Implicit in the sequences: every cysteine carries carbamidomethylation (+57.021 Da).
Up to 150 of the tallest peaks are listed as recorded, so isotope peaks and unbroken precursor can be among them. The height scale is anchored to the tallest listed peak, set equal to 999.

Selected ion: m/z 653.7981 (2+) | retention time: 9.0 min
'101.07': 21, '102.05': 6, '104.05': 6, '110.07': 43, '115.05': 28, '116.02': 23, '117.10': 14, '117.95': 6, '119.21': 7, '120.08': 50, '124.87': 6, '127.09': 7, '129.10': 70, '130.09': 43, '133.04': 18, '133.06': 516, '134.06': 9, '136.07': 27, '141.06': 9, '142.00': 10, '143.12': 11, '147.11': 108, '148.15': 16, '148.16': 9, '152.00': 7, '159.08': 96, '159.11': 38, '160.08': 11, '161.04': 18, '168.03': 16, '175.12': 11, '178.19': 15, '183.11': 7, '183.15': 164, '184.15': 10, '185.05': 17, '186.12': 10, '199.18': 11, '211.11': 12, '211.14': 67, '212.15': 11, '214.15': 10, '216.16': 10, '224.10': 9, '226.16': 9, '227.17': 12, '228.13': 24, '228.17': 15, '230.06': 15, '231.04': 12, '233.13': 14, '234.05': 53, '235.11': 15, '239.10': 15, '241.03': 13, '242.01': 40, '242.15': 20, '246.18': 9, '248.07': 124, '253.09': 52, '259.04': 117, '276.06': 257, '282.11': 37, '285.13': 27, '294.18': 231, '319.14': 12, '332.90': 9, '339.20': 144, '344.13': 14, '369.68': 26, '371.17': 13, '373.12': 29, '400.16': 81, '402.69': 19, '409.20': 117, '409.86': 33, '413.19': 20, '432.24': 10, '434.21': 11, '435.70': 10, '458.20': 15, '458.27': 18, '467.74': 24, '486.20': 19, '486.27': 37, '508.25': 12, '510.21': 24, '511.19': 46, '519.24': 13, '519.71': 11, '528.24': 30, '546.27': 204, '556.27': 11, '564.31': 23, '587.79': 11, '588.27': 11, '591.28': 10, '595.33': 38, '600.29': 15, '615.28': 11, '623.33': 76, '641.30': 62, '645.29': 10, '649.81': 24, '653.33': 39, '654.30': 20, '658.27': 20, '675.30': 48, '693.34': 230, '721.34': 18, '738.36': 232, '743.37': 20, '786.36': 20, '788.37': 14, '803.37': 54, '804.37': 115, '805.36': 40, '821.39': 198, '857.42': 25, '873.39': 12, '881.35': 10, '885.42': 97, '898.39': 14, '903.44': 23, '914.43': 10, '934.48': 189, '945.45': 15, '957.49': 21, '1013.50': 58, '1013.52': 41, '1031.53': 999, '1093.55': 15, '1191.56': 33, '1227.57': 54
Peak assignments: 147.11 y1, 294.18 y2, 409.20 y3, 546.27 y4, 693.34 y5, 821.39 y6, 934.48 y7, 467.74 y7^2, 1031.53 y8, 1191.56 y9, 276.06 b2, 373.12 b3, 486.20 b4, 898.39 b7, 129.10 y1-H2O, 130.09 y1-NH3, 804.37 y6-NH3, 402.69 y6-NH3^2, 1013.52 y8-H2O, 881.35 b7-NH3, 248.07 a2, 458.20 a4, 183.15 internal PL-CO, 211.14 internal PL, 214.15 internal LQ-CO, 242.15 internal LQ, 253.09 internal HD, 285.13 internal FH, 339.20 internal PLQ, 371.17 internal CPL, 400.16 internal FHD, 413.19 internal QFH, 486.27 internal PLQF, 623.33 internal PLQFH, 738.36 internal PLQFHD, 101.07 Imm-Q, 110.07 Imm-H, 120.08 Imm-F, 133.04 Imm-C(cam), 184.15 internal PL-CO M+1, 212.15 internal PL M+1
Likeliest peptide: DCPLQFHDFK
Probability: 99%
Mods: only the fixed ones
Bond coverage: 9 of 9
Neutral mass: 1305.582 Da
Order taken from the database: none

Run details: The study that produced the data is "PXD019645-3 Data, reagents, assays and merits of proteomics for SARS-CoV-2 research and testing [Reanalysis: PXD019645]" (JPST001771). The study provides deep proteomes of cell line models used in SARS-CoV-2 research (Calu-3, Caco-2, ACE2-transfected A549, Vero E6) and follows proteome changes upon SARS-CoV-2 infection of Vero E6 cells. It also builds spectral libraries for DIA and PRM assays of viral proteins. Sample details: material: cells. The proteins had been digested by trypsin. Instrument used: Orbitrap Fusion Lumos.